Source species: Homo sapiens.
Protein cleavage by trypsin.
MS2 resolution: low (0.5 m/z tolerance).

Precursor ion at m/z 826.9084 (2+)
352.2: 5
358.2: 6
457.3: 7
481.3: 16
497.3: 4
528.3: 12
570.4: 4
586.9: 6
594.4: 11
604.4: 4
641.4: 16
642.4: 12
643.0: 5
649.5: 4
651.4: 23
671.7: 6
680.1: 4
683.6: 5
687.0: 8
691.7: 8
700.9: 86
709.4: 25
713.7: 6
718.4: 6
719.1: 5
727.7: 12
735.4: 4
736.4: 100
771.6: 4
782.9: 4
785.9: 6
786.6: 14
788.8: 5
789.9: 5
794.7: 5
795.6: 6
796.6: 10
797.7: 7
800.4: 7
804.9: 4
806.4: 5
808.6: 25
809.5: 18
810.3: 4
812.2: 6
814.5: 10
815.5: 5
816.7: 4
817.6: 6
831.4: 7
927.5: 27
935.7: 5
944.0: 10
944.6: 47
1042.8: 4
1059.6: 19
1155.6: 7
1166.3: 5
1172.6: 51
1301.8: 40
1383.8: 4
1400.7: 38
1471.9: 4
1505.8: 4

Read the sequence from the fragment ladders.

Given a precursor m/z of 826.9084 and a charge of 2+, the neutral mass equals 1651.802 Da.

y ions read from the C-terminal end; the starting point is water plus a proton (19.018):
y? 352.2: +333.2 = a gap that could be F + W, or M(+15.99) + W
y? 481.3: +129.1 = E
y? 594.4: +113.1 = L/I
y? 709.4: +115.0 = D
y? 935.7: +226.3 = a gap that could be E + P, or L/I + L/I
Interval from the last y ion to the full peptide (MH+): 717.1 = a gap (residues unknown)

Stepping through the b ions from the N-terminus, beginning from a proton (1.007):
b? 604.4: +603.4 = a gap (residues unknown)
b? 718.4: +114.0 = N
b? 831.4: +113.0 = L/I
b? 944.6: +113.2 = L/I
b? 1059.6: +115.0 = D
b? 1172.6: +113.0 = L/I
b? 1301.8: +129.2 = E
b? 1400.7: +98.9 = V
b? 1471.9: +71.2 = A
Final b -> MH+ less water: 162.9 = Y

Result: <603.4>NLLDLEVAY, incomplete where a mass is shown. L stands for leucine or isoleucine, which have the same mass.

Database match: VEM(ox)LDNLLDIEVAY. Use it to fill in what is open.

Gap 603.4 -> VEM(ox)LD (603.257)
The whole peptide comes to 1651.801 Da, against 1651.802 measured.

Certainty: 99%
Fragment matches: 1172.6 is b10, 944.6 is b8, 1301.8 is b11, 1400.7 is b12, 927.5 is b8-NH3, 709.4 is y6, 1059.6 is b9, 481.3 is y4, 594.4 is y5, 814.5 is b7-NH3, 1155.6 is b10-NH3, 831.4 is b7, 718.4 is b6, 358.2 is b3-H2O, 352.2 is y3, 815.5 is b7-NH3 isotope, 935.7 is y8, 1471.9 is b13, 604.4 is b5, 1383.8 is b12-NH3